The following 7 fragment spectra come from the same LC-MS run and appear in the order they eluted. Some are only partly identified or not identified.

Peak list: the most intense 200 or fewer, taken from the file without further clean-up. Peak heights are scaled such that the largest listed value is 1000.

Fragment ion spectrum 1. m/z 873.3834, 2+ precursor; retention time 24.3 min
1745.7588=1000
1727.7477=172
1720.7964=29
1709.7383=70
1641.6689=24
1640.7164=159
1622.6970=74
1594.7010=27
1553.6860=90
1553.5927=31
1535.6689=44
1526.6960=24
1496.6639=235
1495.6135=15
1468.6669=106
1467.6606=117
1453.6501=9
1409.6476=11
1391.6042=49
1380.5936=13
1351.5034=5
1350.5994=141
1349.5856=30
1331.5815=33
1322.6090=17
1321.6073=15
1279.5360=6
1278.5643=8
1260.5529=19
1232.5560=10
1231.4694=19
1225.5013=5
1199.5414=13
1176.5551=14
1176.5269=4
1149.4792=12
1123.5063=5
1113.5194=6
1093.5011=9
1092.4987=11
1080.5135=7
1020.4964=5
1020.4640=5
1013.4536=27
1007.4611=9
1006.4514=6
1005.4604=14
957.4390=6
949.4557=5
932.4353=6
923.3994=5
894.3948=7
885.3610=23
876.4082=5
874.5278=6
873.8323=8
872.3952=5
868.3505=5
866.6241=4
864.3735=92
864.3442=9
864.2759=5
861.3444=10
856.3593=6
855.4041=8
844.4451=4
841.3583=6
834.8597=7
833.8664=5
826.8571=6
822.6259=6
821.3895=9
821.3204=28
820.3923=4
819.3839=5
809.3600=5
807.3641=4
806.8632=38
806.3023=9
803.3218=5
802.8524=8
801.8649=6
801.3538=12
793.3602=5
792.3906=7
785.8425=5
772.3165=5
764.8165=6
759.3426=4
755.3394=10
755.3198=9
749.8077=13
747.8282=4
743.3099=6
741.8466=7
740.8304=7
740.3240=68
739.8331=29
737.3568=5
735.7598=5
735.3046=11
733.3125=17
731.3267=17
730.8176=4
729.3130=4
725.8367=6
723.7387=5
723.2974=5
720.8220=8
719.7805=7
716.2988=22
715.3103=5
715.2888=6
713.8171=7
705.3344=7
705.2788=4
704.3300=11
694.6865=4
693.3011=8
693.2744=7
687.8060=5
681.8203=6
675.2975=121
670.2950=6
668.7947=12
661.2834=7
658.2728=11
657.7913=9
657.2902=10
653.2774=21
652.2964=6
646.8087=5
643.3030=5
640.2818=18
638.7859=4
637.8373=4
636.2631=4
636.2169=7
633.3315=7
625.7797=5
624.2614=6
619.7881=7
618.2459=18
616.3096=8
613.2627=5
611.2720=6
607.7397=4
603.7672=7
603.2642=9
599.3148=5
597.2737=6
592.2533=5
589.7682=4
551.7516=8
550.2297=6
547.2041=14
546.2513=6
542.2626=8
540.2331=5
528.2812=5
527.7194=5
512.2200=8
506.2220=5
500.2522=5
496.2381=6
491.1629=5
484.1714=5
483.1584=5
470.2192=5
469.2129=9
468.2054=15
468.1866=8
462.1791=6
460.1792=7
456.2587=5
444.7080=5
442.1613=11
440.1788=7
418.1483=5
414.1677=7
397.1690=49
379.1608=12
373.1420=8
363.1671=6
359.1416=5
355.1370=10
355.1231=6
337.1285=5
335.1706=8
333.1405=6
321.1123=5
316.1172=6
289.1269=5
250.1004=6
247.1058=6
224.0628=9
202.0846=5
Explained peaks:
250.1004	y3 +GSS
397.1690	y4 +F
468.2054	y5 +A
885.3610	y10
1013.4536	y11 +K
1199.5414	y13 +SV
801.3538	y19++
202.0846	b3 +GSG
373.1420	b6 +GGG
460.1792	b7 +S
547.2041	b8 +S
733.3125	b10 +SV
1005.4604	b13 +KGS
1092.4987	b14 +S
1278.5643	b16 +GE
1349.5856	b17 +A
675.2975	b17++
1496.6639	b18 +F
1553.6860	b19 +G
1640.7164	b20 +S
379.1608	y4-H2O
636.2631	y7-H2O
723.2974	y8-H2O
1526.6960	y18-H2O
355.1370	b6-H2O
442.1613	b7-H2O
715.3103	b10-H2O
1260.5529	b16-H2O
1331.5815	b17-H2O
739.8331	b18-H2O++
740.3240	b18-NH3++
1535.6689	b19-H2O
1622.6970	b20-H2O
1468.6669	a18
864.3735	prec-H2O++
1745.7588	prec
363.1671	AFGS internal
469.2129	y5 isotope
470.2192	y5 2nd isotope
740.8304	b18-NH3++ isotope
1093.5011	b14 isotope
Interpretation: GSGGGGSSSVKGSSGEAFGSS
Probability: 99%

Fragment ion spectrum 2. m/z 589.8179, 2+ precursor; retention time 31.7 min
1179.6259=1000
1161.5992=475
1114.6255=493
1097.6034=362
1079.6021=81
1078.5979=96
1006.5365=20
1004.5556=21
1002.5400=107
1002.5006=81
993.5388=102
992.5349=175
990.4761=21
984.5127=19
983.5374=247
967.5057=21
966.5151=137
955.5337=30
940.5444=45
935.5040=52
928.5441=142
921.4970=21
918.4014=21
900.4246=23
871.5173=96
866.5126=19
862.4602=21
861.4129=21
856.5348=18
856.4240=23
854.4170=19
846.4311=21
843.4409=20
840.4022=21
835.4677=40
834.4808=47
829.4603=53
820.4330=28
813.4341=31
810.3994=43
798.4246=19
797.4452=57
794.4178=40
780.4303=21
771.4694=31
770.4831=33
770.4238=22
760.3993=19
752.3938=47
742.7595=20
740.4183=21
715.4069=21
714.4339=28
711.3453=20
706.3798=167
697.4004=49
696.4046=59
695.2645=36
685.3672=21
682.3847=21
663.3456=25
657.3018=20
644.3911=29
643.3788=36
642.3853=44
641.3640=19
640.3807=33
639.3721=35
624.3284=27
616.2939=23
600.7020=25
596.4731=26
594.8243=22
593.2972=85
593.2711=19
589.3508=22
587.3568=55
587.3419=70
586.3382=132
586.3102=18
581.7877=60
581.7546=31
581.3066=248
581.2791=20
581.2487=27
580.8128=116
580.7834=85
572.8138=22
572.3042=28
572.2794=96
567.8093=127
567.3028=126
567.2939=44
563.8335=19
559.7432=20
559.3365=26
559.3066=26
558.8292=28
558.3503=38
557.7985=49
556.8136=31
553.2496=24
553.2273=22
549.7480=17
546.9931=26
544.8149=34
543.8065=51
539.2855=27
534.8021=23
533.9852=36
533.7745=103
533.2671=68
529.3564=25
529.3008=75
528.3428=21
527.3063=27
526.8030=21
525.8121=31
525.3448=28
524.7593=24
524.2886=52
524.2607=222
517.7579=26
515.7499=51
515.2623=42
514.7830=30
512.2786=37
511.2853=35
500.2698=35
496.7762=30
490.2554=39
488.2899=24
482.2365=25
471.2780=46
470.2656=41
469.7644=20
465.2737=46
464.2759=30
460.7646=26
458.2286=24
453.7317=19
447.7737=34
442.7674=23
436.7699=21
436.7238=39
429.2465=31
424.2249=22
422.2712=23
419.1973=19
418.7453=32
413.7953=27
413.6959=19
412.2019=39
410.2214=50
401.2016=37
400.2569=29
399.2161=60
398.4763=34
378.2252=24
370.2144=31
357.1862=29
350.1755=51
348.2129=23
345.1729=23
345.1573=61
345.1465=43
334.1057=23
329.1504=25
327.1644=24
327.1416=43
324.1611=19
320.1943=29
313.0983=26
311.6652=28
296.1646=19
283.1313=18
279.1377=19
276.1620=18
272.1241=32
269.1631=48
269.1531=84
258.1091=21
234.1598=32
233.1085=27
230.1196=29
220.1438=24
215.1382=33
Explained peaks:
279.1377	y2 +M[+15.9949]I
350.1755	y3 +A
593.2972	y5 +KD
706.3798	y6 +I
834.4808	y7 +K
992.5349	y9 +GT
496.7762	y9++
345.1573	b3 +WGT
586.3382	b5 +KI
714.4339	b6 +K
829.4603	b7 +D
524.2607	b9++ +AM[+15.9949]
215.1382	y2-CH4SO
401.2016	y4-CH4SO
529.3008	y5-CH4SO
642.3853	y6-CH4SO
770.4831	y7-CH4SO
928.5441	y9-CH4SO
327.1416	b3-H2O
983.5374	b9-CH4SO
515.2623	b9-H2O++
515.7499	b9-NH3++
580.8128	prec-H2O++
581.3066	prec-NH3++
524.7593	b9++ isotope
587.3419	b5 isotope
993.5388	y9 isotope
Interpretation: WGTKIKDAM[+15.9949]I
Probability: 99%

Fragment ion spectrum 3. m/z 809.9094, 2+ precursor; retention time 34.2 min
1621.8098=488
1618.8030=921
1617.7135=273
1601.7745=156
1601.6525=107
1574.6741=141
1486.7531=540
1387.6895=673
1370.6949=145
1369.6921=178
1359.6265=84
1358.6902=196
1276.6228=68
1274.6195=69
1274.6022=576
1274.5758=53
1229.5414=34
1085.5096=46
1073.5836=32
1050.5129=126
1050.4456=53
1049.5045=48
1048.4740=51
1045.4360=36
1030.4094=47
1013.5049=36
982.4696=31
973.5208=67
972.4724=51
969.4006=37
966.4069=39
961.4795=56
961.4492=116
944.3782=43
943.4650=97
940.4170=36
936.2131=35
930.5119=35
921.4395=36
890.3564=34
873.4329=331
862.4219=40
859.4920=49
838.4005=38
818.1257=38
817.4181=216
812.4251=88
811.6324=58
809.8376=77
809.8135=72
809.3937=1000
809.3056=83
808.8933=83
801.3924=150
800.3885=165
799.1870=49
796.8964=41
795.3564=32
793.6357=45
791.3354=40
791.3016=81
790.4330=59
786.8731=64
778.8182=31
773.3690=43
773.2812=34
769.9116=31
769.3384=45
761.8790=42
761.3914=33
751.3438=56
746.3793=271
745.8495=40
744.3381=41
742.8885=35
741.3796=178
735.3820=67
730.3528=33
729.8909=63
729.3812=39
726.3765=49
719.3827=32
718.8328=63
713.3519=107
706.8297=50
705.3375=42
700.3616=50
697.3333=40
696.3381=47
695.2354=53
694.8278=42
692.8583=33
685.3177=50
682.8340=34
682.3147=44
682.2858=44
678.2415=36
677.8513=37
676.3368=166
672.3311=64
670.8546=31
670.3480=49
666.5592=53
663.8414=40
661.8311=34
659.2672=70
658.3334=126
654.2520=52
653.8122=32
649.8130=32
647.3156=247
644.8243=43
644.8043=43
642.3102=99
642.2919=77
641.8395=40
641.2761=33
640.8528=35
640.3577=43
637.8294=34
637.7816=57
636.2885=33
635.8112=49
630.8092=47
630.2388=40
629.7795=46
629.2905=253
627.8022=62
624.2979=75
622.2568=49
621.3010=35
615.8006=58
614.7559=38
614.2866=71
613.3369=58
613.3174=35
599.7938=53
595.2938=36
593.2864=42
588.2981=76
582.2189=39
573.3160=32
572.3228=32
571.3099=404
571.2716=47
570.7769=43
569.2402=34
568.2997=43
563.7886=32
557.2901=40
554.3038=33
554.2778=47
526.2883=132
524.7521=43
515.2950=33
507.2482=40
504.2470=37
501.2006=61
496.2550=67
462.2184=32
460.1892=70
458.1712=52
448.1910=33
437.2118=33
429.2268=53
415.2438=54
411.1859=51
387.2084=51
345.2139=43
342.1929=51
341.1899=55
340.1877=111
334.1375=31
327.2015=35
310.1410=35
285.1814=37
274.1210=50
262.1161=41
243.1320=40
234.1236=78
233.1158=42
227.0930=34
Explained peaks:
345.2139	y3 +LVN
571.3099	y5 +PE
658.3334	y6 +S
873.4329	y9 +AGS
262.1161	b2 +NF
647.3156	b5 +KQE
746.3793	b6 +V
817.4181	b7 +A
961.4795	b9 +GS
524.7521	b10++ +S
1274.6022	b12 +PE
1387.6895	b13 +L
1486.7531	b14 +V
327.2015	y3-H2O
554.2778	y5-NH3
670.3480	y13-H2O++
800.3885	b7-NH3
943.4650	b9-H2O
629.2905	b12-NH3++
234.1236	a2
1618.8030	prec
340.1877	PEL internal
341.1899	PEL internal isotope
670.8546	y13-H2O++ isotope
801.3924	b7-NH3 isotope
Interpretation: NFKQEVAGSSPELVN
Probability: 99%

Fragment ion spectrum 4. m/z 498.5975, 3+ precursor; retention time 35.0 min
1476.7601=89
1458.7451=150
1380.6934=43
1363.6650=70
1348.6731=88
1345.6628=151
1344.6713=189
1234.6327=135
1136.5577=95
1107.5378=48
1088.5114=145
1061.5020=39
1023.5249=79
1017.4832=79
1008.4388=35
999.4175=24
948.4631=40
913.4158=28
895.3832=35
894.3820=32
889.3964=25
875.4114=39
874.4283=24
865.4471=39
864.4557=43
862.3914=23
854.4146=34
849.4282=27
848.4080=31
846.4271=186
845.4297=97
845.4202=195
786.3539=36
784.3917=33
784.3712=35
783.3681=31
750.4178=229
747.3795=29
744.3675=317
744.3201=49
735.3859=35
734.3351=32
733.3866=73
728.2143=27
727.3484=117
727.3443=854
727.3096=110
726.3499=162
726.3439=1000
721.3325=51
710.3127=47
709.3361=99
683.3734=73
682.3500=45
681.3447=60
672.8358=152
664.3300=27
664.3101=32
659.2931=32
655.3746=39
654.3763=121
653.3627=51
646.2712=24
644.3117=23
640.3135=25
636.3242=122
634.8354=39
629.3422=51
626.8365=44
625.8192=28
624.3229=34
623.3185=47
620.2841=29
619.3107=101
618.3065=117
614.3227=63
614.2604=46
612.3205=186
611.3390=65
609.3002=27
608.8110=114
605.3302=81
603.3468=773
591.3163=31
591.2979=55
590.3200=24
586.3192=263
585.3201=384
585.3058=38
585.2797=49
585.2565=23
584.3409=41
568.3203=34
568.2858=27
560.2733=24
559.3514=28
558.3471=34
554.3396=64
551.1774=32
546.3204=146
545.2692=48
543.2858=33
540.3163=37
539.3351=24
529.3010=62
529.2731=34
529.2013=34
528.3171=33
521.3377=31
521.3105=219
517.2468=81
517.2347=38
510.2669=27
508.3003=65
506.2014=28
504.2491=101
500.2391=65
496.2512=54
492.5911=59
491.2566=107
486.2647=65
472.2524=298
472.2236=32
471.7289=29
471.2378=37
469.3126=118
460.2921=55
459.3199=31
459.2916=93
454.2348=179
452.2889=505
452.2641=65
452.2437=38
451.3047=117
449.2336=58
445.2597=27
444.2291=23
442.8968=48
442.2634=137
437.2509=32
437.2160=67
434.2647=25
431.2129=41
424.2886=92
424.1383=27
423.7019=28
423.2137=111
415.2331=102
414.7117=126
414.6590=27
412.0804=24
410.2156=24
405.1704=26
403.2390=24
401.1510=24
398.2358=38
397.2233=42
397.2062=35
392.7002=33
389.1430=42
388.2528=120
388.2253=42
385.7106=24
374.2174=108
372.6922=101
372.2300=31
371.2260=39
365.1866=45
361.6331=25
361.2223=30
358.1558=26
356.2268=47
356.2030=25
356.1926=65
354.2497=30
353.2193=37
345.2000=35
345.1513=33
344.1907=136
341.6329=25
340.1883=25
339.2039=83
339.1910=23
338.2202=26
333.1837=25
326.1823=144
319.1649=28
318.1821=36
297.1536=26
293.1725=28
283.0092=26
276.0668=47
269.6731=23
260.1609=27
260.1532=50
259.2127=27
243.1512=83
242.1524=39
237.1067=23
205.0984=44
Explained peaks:
260.1609	y2 +QL
388.2528	y3 +K
459.2916	y4 +A
546.3204	y5 +S
603.3468	y6 +G
750.4178	y7 +F
865.4471	y8 +D
683.3734	y12++
356.2268	b3 +QVK
469.3126	b4 +I
629.3422	b5 +C[+57.0215]
744.3675	b6 +D
372.6922	b6++
948.4631	b8 +FG
1234.6327	b11 +SAK
371.2260	y3-NH3
442.2634	y4-NH3
528.3171	y5-H2O
529.3010	y5-NH3
293.1725	y6-H2O++
733.3866	y7-NH3
848.4080	y8-NH3
1008.4388	y9-NH3
1348.6731	y12-NH3
338.2202	b3-H2O
339.2039	b3-NH3
451.3047	b4-H2O
452.2889	b4-NH3
611.3390	b5-H2O
612.3205	b5-NH3
726.3499	b6-H2O
874.4283	b7-NH3
437.2160	b7-H2O++
1017.4832	b9-H2O
1088.5114	b10-H2O
608.8110	b11-H2O++
609.3002	b11-NH3++
1344.6713	b12-H2O
672.8358	b12-H2O++
492.5911	prec-H2O+++
205.0984	FG internal
276.0668	C[+57.0215]D internal
344.1907	GSAK internal
415.2331	SAKQ internal
517.2468	KIC[+57.0215]D internal
460.2921	y4 isotope
727.3484	b6-H2O isotope
Interpretation: QVKIC[+57.0215]DFGSAKQL
Probability: 99%

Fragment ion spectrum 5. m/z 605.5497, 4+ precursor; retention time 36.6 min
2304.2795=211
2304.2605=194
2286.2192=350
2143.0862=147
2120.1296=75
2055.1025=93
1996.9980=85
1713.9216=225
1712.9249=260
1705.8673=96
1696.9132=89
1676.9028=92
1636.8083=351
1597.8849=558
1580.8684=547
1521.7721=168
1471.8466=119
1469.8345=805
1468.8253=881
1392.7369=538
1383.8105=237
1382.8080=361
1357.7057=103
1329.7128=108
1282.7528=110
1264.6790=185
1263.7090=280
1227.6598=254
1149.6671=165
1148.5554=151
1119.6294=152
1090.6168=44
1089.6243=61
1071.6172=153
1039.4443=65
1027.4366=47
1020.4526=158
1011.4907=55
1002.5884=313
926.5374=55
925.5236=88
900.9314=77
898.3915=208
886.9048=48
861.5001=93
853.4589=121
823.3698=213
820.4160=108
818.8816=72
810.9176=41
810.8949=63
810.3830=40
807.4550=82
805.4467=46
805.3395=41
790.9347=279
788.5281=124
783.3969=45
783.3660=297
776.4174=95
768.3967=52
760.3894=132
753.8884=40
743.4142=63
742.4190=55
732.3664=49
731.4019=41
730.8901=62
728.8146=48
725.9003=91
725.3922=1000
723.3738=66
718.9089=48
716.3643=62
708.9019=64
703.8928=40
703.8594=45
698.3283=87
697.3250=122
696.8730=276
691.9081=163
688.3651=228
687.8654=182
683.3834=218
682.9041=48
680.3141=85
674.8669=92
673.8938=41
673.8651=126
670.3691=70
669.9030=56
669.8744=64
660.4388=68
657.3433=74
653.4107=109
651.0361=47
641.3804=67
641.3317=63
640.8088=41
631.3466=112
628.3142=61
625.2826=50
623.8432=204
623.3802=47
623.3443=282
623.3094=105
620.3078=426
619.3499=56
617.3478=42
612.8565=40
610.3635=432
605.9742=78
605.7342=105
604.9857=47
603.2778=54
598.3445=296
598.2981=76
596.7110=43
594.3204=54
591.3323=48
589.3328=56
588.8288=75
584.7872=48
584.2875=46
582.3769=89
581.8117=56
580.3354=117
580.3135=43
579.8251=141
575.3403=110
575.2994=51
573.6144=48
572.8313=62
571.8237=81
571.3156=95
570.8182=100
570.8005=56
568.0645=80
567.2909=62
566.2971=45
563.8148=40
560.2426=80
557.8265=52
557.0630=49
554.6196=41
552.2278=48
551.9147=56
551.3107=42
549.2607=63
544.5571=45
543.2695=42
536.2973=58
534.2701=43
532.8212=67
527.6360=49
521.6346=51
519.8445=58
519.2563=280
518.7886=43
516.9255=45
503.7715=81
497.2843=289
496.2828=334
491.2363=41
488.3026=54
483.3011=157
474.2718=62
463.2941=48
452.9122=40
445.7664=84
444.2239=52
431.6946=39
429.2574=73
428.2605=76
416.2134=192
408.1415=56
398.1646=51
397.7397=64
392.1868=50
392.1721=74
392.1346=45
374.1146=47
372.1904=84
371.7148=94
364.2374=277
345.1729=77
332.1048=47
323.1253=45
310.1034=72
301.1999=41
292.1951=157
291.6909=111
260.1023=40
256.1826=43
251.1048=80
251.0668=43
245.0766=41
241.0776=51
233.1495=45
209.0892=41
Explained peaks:
519.2563	y4
620.3078	y5 +T
783.3660	y6 +Y
392.1868	y6++
898.3915	y7 +D
1027.4366	y8 +E
364.2374	b3 +LIH
598.3445	b5 +PH
1002.5884	b9
1089.6243	b10 +S
588.8288	b11++ +S
1263.7090	b12 +S
1392.7369	b13 +E
696.8730	b13++
1521.7721	b14 +E
1636.8083	b15 +D
603.2778	y5-NH3
580.3354	b5-H2O
1071.6172	b10-H2O
579.8251	b11-H2O++
623.3443	b12-H2O++
687.8654	b13-H2O++
408.1415	EDY internal
416.2134	TDKA internal
589.3328	b11++ isotope
623.8432	b12-H2O++ isotope
688.3651	b13-H2O++ isotope
Interpretation: LIHPHPPPISSSEEDYTDKAW
Probability: 99%

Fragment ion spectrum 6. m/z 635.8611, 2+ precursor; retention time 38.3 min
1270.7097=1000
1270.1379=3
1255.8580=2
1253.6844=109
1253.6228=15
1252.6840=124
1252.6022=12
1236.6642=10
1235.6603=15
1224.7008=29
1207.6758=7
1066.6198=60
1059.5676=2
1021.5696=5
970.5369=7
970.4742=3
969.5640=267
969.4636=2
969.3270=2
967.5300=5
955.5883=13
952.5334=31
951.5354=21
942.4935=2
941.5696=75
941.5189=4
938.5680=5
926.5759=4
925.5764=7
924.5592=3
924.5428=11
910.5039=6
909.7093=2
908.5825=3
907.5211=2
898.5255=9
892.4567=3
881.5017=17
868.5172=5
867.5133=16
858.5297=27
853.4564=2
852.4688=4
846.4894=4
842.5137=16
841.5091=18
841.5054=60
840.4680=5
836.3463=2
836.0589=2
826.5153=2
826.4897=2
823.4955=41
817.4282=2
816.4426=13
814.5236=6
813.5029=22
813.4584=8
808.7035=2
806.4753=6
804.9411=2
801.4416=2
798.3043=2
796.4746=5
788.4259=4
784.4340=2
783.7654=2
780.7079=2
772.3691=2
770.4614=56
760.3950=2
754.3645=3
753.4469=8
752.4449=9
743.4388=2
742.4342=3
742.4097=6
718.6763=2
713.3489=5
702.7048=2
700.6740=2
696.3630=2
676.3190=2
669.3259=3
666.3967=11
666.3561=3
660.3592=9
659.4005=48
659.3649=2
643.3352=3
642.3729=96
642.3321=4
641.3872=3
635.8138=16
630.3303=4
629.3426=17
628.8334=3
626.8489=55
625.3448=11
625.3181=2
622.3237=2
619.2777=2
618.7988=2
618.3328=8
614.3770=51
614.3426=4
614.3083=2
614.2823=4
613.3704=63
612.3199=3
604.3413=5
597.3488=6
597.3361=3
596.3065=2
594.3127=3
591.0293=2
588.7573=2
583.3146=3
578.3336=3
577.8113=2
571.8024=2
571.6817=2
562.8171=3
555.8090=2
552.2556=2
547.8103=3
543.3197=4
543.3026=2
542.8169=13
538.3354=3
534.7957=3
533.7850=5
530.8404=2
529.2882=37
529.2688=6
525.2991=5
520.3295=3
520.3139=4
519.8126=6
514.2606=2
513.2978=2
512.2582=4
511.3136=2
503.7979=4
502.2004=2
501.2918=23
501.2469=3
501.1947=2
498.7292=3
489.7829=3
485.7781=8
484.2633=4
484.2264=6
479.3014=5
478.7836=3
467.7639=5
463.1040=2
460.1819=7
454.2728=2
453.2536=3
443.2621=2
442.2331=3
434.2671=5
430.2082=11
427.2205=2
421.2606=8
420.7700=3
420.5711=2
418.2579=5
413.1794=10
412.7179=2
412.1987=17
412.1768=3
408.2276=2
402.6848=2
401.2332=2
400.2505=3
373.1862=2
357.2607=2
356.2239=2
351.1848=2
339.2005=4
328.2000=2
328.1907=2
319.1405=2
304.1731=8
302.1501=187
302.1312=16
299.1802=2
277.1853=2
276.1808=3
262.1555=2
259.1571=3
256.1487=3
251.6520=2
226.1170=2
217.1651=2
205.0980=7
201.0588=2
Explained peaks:
205.0980	y1 +W
302.1501	y2 +P
430.2082	y3 +Q
501.2469	y4 +A
629.3426	y5 +K
967.5300	y8 +PQI
401.2332	b3 +RFP
529.2882	b4 +Q
642.3729	b5 +I
770.4614	b6 +K
841.5054	b7 +A
421.2606	b7++
969.5640	b8 +Q
1066.6198	b9 +P
412.1987	y3-H2O
413.1794	y3-NH3
612.3199	y5-NH3
853.4564	y7-NH3
512.2582	b4-NH3
625.3448	b5-NH3
823.4955	b7-H2O
952.5334	b8-NH3
525.2991	b9-NH3++
276.1808	a2
501.2918	a4
614.3770	a5
941.5696	a8
626.8489	prec-H2O++
1270.7097	prec
328.2000	KAQ internal
339.2005	PQI internal
373.1862	FPQ internal
538.3354	PQIKA internal
666.3967	PQIKAQ internal
842.5137	b7 isotope
Interpretation: RFPQIKAQPW
Probability: 75%

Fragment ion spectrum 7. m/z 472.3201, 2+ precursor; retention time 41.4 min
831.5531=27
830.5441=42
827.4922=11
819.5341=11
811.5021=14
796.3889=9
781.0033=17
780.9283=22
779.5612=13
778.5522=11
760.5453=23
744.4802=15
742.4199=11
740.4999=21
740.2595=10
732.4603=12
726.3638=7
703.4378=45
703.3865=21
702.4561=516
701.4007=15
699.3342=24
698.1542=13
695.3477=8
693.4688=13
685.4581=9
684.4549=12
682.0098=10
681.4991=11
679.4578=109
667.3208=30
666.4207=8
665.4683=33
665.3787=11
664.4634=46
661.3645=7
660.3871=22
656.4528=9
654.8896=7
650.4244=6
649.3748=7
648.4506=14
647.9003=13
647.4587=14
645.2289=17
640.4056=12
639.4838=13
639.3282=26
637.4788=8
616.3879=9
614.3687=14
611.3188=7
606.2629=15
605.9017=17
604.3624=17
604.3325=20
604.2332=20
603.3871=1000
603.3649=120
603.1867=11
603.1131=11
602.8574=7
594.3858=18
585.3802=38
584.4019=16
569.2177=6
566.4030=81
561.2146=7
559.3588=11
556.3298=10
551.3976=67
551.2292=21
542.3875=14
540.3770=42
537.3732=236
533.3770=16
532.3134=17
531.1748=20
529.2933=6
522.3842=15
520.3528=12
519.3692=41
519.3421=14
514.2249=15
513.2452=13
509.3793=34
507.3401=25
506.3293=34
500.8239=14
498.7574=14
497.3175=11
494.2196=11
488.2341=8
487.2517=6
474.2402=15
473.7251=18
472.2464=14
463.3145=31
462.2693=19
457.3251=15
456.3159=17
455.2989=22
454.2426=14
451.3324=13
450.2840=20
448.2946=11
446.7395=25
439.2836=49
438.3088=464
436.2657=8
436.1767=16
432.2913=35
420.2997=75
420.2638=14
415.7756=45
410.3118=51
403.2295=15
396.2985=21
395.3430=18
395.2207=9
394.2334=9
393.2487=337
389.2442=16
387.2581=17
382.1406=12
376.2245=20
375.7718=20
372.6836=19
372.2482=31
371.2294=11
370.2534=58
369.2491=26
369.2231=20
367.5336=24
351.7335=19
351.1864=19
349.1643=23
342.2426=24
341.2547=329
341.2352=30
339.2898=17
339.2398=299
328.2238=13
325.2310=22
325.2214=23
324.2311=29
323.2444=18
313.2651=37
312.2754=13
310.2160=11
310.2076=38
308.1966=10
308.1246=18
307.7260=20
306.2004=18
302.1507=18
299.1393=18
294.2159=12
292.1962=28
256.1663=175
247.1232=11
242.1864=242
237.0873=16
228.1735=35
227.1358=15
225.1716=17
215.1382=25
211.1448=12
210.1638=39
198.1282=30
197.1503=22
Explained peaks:
393.2487	y3 +KVF
506.3293	y4 +I
603.3871	y5 +P
702.4561	y6 +V
351.7335	y6++
830.5441	y7 +K
415.7756	y7++
242.1864	b2 +LK
341.2547	b3 +V
438.3088	b4 +P
551.3976	b5 +I
778.5522	b7 +KV
376.2245	y3-NH3
323.2444	b3-H2O
324.2311	b3-NH3
420.2997	b4-H2O
211.1448	b4-NH3++
533.3770	b5-H2O
760.5453	b7-H2O
313.2651	a3
410.3118	a4
463.3145	prec-H2O++
325.2214	KVP internal
339.2398	PIK internal
831.5531	y7 isotope
Interpretation: LKVPIKVF
Probability: 99%

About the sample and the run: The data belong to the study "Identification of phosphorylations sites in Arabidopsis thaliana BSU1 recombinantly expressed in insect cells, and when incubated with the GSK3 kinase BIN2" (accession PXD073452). Species sampled: Arabidopsis thaliana. The study maps in vitro phosphorylation sites of the Arabidopsis phosphatase BSU1 (Kelch domain, phosphatase domain and full-length protein) expressed in baculovirus-infected insect cells. The proteins were analysed alone (control) or after incubation with the GSK3 kinase BIN2 expressed in E. coli, with ATP and MgCl2. Proteolytic enzyme: chymotrypsin.